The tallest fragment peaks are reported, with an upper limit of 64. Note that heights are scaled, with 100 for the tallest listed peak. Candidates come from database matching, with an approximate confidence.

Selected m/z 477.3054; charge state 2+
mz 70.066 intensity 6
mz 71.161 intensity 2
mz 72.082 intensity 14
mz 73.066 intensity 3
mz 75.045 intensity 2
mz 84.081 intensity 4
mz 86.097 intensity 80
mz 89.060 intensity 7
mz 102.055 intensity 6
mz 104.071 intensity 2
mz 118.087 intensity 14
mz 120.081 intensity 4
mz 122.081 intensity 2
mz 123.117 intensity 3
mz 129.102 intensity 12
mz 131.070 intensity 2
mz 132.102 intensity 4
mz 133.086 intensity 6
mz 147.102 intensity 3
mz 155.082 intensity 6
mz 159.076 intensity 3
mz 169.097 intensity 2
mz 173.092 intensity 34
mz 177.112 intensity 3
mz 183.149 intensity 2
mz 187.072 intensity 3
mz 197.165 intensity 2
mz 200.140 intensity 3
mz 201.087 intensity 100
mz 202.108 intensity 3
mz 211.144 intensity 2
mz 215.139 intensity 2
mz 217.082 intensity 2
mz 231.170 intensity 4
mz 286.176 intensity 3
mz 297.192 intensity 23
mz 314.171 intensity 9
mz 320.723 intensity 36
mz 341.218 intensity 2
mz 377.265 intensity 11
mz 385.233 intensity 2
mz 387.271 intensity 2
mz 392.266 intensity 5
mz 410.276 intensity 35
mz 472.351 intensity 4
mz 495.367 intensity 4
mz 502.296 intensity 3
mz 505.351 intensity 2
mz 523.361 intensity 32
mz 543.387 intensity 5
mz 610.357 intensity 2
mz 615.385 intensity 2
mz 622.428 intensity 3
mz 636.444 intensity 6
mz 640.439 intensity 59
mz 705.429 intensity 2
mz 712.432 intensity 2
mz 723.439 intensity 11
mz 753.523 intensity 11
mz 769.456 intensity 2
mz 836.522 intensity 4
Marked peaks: 70.066 imm(P), 72.082 imm(V), 84.081 imm(K-17), 86.097 imm(L/I), 102.055 imm(E), 118.087 y1, 169.097 internal-PA, 173.092 a2, 183.149 internal-LP-28, 200.140 internal-AK, 201.087 b2, 211.144 internal-LP, 231.170 y2, 286.176 a3, 297.192 internal-PAK, 314.171 b3, 320.723 y6^2+, 377.265 y7^2+, 410.276 internal-LPAK, 472.351 y4, 523.361 internal-PAKIL, 543.387 y5, 610.357 b6, 640.439 y6, 705.429 b7-18, 723.439 b7, 753.523 y7, 836.522 b8
Candidate: AELPAKILV
Posterior probability: 0.99
Modified residues: none
Molecular formula: C45H80N10O12
Theoretical neutral mass: 952.5957 Da
Precursor error: +0.6 ppm
Bonds covered: 7 of 8
From protein: Outer kinetochore KNL1 complex subunit ZWINT (ZWINT, O95229)
Species: Homo sapiens
Order not shown by the fragments: A1-E2

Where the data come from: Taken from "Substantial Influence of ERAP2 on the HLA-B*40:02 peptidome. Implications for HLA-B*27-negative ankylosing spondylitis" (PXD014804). Sample: Homo sapiens. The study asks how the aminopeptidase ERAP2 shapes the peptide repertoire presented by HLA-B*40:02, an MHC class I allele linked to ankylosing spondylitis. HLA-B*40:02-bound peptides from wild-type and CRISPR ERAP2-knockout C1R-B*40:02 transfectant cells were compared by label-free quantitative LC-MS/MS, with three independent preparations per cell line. Experimental condition: strain: HMy2.C1R transfected with HLA-B*40:02; material: B lymphoblastoid cells; extract: HLA class I-bound peptides (W6/32 immunoaffinity, acid elution). No enzymatic digestion preceded the measurement of these peptides. Fragment spectra were generated by HCD and measured on Q Exactive.